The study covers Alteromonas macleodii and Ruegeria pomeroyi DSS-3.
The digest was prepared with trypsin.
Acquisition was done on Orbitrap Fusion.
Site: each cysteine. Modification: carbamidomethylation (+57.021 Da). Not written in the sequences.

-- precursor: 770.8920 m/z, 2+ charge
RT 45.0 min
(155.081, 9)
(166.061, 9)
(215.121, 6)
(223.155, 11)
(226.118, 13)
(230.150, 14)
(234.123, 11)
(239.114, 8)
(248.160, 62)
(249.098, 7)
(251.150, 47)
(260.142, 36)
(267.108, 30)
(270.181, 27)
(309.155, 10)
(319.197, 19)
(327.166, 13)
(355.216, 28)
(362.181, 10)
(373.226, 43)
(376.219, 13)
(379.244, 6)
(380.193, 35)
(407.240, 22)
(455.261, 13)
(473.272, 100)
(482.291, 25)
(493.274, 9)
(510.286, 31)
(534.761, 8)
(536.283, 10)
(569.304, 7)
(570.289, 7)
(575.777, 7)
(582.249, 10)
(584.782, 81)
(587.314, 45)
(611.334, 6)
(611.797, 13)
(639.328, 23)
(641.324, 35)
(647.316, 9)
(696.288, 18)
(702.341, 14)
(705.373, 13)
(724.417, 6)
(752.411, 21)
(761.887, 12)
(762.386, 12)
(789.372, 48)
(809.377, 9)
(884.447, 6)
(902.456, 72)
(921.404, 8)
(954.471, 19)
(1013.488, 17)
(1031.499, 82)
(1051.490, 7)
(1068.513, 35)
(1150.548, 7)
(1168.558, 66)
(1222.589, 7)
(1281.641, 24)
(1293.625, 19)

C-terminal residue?
Lysine, K.

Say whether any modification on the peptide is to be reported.
No modification to report.

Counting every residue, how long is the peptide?
Residue count: 14.

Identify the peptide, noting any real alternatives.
{"MKLHELSDNPGATK": 0.99}

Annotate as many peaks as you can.
155.081 = int(PG) | 223.155 = int(LH-CO) | 226.118 = int(PGA) | 230.150 = y2-H2O+ | 239.114 = int(HE-CO) | 248.160 = y2+ | 249.098 = int(HE-H2O) | 251.150 = int(LH) | 260.142 = b2+ | 267.108 = int(HE) | 319.197 = y3+ | 327.166 = int(PGAT) | 355.216 = b3-H2O+ | 362.181 = int(LHE-H2O) | 373.226 = b3+ | 376.219 = y4+ | 379.244 = int(KLH) | 380.193 = int(LHE) | 455.261 = y5-H2O+ | 473.272 = y5+ | 482.291 = a4+ | 493.274 = int(LHEL) | 510.286 = b4+ | 534.761 = b9++ | 569.304 = y6-H2O+ | 570.289 = y6-NH3+ | 575.777 = y11-H2O++ | 584.782 = y11++ | 587.314 = y6+ | 611.334 = a5+ | 611.797 = b11++ | 639.328 = b5+ | 641.324 = y12++ | 647.316 = b12++ | 702.341 = y7+ | 705.373 = y13++ | 724.417 = a6+ | 752.411 = b6+ | 761.887 = precursor-H2O++ | 762.386 = precursor-NH3++ | 789.372 = y8+ | 884.447 = y9-H2O+ | 902.456 = y9+ | 954.471 = b8+ | 1013.488 = y10-H2O+ | 1031.499 = y10+ | 1051.490 = b9-NH3+ | 1068.513 = b9+ | 1150.548 = y11-H2O+ | 1168.558 = y11+ | 1222.589 = b11+ | 1281.641 = y12+ | 1293.625 = b12+

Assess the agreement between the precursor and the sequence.
From the calculated m/z, 770.8930, an error of -1.3 ppm follows.

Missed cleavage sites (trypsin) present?
1; cleavage was missed after K2.

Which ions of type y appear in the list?
y2, y3, y4, y5, y6, y7, y8, y9, y10, y11, y12 and y13.

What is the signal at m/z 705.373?
At m/z 705.373: y13++, corresponding to the last 13 residues (KLHELSDNPGATK), charge 2+.